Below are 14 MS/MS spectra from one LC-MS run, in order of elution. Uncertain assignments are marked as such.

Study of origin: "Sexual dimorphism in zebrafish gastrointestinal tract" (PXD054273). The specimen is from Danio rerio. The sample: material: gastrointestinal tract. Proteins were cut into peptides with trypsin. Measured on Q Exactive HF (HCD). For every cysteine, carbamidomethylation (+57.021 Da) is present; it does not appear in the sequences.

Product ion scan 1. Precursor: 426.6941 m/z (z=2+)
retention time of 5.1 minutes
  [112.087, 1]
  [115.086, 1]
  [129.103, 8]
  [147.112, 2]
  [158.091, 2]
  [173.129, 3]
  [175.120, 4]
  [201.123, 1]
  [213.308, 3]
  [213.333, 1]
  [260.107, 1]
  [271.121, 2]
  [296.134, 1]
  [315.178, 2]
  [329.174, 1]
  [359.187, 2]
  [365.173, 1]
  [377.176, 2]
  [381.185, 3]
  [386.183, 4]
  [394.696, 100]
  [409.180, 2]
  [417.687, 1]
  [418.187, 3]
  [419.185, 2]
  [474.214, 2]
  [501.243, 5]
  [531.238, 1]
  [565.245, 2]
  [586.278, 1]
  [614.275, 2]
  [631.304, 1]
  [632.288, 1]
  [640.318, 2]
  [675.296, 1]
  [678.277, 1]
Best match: MRGEGM(+15.99)R
Probability: 80%
Next best: n/a
Annotation: 112.087 imm R-NH3, 158.091 y1-NH3, 175.120 y1, 271.121 b2-NH3, 315.178 y3-CH4SO, 394.696 precursor-CH4SO^2, 417.687 precursor-H2O^2, 418.187 precursor-NH3^2, 474.214 b4, 501.243 y5-CH4SO, 531.238 b5, 565.245 y5, 614.275 b6-CH4SO, 678.277 b6

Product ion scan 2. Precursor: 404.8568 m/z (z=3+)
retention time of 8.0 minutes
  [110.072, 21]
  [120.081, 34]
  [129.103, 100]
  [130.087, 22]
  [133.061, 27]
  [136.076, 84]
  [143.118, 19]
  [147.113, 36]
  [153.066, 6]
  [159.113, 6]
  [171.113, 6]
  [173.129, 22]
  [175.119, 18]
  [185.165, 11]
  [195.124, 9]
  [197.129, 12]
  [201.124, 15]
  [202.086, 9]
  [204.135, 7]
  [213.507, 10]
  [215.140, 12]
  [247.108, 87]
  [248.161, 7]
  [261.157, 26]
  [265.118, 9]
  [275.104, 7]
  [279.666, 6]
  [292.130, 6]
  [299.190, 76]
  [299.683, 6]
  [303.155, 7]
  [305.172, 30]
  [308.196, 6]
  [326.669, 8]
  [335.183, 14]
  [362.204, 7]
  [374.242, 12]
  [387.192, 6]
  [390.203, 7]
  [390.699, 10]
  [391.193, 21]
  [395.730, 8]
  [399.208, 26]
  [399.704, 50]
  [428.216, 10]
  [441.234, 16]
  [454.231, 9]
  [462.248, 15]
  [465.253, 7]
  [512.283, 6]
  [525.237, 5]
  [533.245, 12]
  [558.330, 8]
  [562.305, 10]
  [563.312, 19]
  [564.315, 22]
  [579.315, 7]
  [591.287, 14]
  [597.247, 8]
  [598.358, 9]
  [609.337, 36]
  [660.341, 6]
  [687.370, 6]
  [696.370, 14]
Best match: not identified

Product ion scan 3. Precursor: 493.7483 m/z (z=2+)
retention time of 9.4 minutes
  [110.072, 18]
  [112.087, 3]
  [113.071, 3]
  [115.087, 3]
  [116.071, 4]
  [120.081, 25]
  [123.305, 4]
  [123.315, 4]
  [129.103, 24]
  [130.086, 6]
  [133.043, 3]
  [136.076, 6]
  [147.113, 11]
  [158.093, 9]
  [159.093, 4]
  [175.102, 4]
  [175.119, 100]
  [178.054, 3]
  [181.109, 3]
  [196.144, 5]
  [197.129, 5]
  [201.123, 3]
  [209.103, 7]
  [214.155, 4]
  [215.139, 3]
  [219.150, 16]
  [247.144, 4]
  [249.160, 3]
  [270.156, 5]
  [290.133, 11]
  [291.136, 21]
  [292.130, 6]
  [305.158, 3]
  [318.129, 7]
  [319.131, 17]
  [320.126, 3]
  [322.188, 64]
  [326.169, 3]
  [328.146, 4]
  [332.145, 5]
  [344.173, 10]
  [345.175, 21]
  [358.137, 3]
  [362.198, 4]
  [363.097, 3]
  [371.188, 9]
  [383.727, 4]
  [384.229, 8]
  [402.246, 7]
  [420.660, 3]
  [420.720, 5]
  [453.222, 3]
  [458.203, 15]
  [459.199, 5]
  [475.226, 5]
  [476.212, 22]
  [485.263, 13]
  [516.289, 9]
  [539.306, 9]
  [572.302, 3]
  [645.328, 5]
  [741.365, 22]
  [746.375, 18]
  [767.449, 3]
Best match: HAIMICNK
Probability: 25%
Next best: n/a
Annotation: 110.072 imm H, 129.103 y1-H2O, 130.086 y1-NH3, 133.043 imm C(cam), 147.113 y1, 181.109 a2, 209.103 b2, 322.188 b3, 453.222 b4
Further peaks fit a co-eluting peptide: QLTENQVR, 2+, precursor 494.26. Ions: 175.119 y1, 402.246 y3, 516.289 y4, 645.328 y5, 746.375 y6

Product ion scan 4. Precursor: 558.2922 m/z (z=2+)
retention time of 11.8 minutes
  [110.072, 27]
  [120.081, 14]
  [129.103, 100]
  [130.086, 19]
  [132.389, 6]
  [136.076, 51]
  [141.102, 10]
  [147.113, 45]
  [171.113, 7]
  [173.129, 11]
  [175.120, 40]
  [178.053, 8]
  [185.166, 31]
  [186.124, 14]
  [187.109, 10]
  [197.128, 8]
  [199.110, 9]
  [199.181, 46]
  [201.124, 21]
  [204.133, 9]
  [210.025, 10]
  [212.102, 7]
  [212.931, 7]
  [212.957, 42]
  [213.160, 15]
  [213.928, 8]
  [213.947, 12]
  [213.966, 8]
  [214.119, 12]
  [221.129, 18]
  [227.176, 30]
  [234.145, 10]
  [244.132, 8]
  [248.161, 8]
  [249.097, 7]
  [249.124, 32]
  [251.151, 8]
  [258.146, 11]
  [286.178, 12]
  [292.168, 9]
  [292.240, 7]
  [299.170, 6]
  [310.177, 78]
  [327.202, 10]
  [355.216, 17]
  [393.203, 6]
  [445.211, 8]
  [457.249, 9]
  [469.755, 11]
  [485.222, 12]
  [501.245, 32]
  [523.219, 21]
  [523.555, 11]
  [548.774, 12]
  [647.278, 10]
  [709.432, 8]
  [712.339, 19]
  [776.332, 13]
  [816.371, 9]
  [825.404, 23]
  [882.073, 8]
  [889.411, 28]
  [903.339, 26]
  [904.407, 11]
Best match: LLLEHM(+15.99)ESK
Probability: 80%
Next best: n/a
Annotation: 110.072 imm H, 129.103 y1-H2O, 130.086 y1-NH3, 147.113 y1, 199.181 a2, 227.176 b2, 234.145 y2, 445.211 y7^2, 647.278 y5, 776.332 y6, 889.411 y7

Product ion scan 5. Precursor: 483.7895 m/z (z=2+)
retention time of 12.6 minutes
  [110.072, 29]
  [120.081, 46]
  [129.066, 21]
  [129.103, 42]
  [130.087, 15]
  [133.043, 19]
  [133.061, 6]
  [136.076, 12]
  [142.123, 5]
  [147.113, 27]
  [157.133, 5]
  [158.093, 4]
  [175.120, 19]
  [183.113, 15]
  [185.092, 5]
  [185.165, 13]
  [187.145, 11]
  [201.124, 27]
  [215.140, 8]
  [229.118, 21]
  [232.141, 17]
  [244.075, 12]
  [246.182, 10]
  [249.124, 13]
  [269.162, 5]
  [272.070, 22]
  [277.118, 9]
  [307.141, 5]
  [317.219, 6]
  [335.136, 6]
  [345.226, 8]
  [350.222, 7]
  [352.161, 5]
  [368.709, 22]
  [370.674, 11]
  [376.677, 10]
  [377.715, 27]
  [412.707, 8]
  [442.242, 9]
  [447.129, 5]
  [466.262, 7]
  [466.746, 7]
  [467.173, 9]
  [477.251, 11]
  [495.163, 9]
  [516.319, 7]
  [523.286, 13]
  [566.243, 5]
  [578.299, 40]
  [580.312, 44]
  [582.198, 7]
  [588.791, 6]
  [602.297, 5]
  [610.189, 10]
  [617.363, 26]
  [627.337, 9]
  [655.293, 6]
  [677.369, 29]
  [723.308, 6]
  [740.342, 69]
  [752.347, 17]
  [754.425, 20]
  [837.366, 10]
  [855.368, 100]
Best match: VIHTLVER
Probability: 70%
Next best: n/a
Annotation: 110.072 imm H, 158.093 y1-NH3, 175.120 y1, 185.165 a2, 350.222 b3, 368.709 y6-H2O^2, 377.715 y6^2, 516.319 y4, 617.363 y5, 754.425 y6

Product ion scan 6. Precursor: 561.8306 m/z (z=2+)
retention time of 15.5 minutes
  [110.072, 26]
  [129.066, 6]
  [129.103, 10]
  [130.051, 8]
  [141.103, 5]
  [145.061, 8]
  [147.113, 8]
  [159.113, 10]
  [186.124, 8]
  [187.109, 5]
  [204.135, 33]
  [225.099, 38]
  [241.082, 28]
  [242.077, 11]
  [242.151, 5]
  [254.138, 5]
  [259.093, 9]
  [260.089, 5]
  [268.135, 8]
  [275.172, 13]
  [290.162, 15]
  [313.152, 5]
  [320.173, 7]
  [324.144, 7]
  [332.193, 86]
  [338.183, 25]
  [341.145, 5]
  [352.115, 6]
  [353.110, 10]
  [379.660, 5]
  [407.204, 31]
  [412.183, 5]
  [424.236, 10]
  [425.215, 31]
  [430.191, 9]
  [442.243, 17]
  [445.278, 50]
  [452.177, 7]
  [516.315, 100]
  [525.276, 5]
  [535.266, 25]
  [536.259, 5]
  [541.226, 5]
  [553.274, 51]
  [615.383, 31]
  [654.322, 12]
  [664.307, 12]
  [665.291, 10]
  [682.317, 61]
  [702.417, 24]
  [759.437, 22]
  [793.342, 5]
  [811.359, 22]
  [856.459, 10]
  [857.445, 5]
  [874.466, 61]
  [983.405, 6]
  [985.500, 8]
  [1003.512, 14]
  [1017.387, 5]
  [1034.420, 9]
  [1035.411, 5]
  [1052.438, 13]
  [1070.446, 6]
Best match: unknown

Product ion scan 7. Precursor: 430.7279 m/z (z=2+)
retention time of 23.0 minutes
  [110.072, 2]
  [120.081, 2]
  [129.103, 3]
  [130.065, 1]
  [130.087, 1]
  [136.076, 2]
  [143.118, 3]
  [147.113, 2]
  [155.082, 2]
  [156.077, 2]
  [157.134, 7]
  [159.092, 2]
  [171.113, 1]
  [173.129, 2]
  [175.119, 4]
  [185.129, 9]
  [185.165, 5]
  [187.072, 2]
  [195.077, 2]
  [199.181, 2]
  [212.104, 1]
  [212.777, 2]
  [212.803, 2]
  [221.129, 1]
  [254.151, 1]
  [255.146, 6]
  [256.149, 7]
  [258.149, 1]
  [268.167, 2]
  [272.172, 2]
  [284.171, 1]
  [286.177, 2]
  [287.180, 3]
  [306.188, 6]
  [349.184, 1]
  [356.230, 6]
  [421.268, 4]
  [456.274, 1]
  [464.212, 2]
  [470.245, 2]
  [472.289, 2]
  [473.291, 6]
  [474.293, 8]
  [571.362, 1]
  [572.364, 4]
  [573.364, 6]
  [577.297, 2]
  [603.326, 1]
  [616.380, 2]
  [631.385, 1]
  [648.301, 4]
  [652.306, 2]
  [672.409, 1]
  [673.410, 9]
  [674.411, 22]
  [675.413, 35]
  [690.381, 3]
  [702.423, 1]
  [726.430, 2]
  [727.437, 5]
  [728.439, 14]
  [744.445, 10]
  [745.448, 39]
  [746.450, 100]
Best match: no reliable match

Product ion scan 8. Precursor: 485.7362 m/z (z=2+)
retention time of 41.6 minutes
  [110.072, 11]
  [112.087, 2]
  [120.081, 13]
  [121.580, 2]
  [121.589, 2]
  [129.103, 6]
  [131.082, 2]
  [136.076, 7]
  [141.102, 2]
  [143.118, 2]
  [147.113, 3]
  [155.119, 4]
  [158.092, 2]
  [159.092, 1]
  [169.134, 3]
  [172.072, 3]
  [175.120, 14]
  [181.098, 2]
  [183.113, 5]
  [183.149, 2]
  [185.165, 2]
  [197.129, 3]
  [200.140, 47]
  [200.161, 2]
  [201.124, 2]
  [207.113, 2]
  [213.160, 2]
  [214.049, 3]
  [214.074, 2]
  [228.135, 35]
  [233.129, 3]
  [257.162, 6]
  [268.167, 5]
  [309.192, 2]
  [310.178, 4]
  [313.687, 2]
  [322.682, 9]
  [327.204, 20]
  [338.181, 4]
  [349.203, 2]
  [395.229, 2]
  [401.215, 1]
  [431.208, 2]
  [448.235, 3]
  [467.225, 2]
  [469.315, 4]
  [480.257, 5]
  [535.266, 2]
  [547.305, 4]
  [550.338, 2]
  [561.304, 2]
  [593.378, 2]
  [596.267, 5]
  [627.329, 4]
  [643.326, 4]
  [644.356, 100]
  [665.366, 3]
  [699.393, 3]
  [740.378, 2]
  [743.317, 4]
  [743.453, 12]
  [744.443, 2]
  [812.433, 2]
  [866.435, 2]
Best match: NLFEEYR
Probability: 80%
Next best: n/a
Annotation: 112.087 imm R-NH3, 120.081 imm F, 136.076 imm Y, 158.092 y1-NH3, 175.120 y1, 200.140 a2, 228.135 b2, 338.181 y2, 467.225 y3, 596.267 y4
Further peaks fit a co-eluting peptide: NLVPVLCR, 2+, precursor 485.78. Ions: 327.204 b3, 448.235 y3, 547.305 y4, 644.356 y5

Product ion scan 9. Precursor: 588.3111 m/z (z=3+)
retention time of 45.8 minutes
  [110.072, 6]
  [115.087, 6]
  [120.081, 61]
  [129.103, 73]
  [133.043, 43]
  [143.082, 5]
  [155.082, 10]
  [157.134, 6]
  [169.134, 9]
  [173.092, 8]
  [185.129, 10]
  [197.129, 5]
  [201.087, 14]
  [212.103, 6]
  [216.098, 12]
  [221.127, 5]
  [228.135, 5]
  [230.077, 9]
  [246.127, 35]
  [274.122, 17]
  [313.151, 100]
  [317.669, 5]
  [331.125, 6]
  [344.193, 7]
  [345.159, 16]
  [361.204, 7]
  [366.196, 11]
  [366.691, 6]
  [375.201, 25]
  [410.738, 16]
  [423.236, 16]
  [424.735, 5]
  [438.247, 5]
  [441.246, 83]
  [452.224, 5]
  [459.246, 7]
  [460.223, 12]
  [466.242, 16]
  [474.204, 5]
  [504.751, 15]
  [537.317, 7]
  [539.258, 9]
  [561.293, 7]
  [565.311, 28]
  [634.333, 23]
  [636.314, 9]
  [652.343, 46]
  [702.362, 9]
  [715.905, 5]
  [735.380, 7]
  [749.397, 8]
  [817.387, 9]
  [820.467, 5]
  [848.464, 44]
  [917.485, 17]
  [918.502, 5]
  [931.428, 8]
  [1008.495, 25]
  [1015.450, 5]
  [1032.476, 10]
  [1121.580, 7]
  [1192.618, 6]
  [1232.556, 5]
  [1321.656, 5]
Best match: no peptide assigned

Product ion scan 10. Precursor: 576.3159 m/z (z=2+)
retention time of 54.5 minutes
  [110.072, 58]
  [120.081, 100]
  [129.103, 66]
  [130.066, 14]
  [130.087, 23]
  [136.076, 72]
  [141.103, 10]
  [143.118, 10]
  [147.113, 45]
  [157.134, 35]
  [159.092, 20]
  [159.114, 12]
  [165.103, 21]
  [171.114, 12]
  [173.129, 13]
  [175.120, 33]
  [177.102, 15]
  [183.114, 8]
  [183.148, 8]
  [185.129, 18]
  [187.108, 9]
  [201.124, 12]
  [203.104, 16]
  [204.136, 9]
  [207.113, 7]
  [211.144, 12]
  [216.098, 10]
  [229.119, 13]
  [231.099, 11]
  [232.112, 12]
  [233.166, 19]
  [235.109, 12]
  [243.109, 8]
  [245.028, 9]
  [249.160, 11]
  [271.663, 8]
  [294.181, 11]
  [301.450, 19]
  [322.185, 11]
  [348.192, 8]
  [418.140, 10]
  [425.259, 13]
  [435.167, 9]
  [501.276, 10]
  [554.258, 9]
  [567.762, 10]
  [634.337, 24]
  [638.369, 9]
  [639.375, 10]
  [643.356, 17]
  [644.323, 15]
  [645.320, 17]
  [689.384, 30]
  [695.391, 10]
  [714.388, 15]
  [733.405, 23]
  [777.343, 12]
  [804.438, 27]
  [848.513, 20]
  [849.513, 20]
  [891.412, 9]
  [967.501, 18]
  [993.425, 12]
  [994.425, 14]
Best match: ALYAVSCLVR
Probability: 85%
Next best: n/a
Monoisotopic mass: 1150.6169 Da
Precursor mass error: +0.3 ppm
Annotation: 136.076 imm Y, 157.134 a2, 175.120 y1, 185.129 b2, 348.192 b3, 634.337 y5, 733.405 y6, 804.438 y7, 967.501 y8

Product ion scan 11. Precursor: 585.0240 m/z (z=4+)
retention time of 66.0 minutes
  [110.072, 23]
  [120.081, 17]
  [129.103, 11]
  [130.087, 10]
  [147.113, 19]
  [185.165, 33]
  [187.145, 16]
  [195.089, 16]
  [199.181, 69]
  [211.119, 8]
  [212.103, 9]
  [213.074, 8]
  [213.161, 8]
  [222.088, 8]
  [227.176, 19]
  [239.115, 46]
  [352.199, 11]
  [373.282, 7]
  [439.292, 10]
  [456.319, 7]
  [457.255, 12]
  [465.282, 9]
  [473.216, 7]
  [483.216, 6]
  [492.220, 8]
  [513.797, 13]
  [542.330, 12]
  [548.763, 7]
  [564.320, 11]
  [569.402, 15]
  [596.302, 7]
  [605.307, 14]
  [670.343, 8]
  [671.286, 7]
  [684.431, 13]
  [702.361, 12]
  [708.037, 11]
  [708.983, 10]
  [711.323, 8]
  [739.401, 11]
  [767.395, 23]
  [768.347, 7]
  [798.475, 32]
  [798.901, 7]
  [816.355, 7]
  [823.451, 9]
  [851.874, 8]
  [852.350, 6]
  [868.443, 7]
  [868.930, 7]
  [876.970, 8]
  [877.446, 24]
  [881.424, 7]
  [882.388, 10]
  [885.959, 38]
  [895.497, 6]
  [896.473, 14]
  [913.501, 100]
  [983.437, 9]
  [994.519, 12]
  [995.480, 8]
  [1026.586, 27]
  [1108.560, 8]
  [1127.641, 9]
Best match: SDYPNGSVNGHTNGVM(+15.99)SSEKIK
Probability: 60%
Next best: n/a
Annotation: 110.072 imm H, 129.103 y1-H2O, 130.087 y1-NH3, 147.113 y1, 596.302 y11-H2O^2, 605.307 y11^2, 994.519 y9, 1108.560 y10

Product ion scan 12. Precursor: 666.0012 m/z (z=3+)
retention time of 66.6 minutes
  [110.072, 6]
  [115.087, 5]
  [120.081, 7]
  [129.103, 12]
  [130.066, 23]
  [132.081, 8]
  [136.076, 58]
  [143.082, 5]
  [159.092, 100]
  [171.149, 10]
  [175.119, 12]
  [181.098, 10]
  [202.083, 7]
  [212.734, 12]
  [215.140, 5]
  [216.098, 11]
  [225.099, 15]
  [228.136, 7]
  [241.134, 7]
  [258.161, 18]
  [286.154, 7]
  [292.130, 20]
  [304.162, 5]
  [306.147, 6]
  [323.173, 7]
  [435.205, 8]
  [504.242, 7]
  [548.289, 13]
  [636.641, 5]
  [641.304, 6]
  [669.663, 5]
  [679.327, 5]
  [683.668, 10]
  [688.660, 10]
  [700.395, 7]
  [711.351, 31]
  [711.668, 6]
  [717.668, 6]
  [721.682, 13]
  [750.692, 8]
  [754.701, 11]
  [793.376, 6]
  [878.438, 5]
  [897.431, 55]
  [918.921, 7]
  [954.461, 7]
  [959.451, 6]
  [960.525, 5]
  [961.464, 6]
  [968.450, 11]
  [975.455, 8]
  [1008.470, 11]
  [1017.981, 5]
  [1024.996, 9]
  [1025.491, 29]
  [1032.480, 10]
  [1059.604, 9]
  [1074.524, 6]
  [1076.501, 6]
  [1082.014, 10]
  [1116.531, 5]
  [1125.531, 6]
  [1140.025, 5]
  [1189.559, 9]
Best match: no reliable match

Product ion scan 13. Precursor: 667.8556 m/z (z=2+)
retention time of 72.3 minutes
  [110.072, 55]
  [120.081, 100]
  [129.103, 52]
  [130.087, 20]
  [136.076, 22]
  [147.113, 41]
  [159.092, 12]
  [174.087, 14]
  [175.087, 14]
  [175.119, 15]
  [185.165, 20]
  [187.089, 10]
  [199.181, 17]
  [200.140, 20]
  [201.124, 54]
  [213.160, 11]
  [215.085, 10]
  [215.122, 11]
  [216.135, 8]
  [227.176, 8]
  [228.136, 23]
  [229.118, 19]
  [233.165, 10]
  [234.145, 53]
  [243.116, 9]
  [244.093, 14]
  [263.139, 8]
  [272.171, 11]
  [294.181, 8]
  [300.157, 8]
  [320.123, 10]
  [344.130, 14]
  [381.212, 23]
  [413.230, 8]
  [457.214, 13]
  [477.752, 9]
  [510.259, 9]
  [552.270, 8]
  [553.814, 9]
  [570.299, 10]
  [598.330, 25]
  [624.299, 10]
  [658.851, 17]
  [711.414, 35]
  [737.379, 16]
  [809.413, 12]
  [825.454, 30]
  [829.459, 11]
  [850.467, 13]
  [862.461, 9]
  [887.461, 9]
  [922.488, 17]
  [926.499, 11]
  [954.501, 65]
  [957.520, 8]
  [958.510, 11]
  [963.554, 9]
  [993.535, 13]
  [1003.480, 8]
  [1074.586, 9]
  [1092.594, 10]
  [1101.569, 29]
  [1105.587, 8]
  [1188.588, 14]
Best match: QGDALVLQTDFK
Probability: 20%
Next best: KERPAKDSEFK [5%]
Different peptides fit this precursor.
Annotation under the best match: 120.081 imm F, 129.103 y1-H2O, 130.087 y1-NH3, 147.113 y1, 244.093 internal GDA, 294.181 y2, 300.157 internal DAL, 510.259 y4, 658.851 precursor-H2O^2, 825.454 b8, 850.467 y7, 926.499 b9, 963.554 y8, 1188.588 b11

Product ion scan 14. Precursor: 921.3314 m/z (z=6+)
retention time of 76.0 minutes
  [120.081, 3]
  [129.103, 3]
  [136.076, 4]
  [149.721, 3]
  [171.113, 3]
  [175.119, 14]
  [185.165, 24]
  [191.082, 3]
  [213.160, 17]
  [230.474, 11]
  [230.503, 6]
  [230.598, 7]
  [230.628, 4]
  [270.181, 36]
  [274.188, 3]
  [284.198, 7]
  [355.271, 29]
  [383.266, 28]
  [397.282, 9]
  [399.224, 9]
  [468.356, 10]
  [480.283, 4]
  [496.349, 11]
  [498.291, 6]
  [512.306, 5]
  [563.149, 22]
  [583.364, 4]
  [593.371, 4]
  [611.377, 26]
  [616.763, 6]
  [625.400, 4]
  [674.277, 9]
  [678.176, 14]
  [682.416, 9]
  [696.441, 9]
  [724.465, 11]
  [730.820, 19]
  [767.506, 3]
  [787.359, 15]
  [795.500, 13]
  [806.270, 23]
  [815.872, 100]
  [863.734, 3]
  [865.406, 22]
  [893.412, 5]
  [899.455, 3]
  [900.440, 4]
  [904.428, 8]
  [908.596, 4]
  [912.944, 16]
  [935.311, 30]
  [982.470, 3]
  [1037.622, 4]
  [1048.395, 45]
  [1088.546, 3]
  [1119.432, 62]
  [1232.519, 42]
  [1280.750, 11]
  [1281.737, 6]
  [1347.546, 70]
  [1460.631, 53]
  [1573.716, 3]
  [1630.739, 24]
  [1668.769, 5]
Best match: none found